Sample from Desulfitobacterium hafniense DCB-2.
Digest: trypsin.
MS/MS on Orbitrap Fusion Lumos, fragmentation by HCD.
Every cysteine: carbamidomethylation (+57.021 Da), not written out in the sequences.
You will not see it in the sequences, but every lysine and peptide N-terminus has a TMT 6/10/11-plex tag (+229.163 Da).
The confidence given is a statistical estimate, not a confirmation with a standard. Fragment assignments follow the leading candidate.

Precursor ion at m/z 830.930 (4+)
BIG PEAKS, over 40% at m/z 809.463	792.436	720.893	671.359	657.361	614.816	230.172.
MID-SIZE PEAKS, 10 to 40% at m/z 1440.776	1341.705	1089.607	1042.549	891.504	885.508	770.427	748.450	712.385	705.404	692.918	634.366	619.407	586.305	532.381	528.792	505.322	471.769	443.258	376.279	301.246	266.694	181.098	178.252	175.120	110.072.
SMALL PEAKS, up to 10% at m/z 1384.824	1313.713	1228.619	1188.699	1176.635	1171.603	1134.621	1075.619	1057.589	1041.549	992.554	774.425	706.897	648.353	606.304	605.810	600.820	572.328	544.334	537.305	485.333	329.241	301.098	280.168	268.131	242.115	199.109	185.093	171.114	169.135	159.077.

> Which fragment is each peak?
y1 (376.279), y2 (505.322), y3 (634.366), y4 (705.404), y5 (792.436), y6 (891.504), y7 (992.554), y8 (1089.607), y9 (1176.635), b3 (619.407), b4 (748.450), b5 (885.508), b5++ (443.258), b6++ (471.769), b7++ (528.792), b8 (1171.603), b8++ (586.305), b9 (1228.619), b9++ (614.816), b10 (1341.705), b10++ (671.359), b11 (1440.776), b11++ (720.893), b12++ (770.427), y5-H2O (774.425), b9-H2O++ (605.810), b9-NH3++ (606.304), b11-NH3++ (712.385), a10 (1313.713), internal-GT (159.077), internal-GI (171.114), internal-PT-H2O (181.098), internal-SP (185.093), internal-PT (199.109), H immonium (110.072), intact tag (230.172)

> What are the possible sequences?
YLIEHGNDGIVVCGTTGESPTVSAEEK
Match confidence: 99%

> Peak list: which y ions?
y1, y2, y3, y4, y5, y6, y7, y8 and y9.

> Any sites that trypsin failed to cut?
Count: 0.